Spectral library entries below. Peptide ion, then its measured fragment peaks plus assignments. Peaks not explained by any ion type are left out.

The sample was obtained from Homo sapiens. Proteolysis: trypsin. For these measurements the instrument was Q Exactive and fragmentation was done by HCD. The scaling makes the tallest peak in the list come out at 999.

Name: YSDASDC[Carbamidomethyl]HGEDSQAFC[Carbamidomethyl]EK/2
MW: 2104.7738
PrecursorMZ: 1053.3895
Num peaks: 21
147.112 212 y1
258.144 278 y2-H2O
276.155 217 y2
366.130 480 b3
436.184 999 y3
583.254 640 y4
654.291 544 y5
835.312 237 y14++
869.384 468 y7
870.834 217 y15++
928.348 173 y16++
936.316 181 b8
971.853 206 y17++
1044.380 250 precursor-H2O++
1122.393 210 b10
1170.467 869 y10
1237.399 348 b11
1452.507 347 b13
1467.558 173 y12
1523.534 377 b14
1670.604 540 b15
Posterior probability: 0.99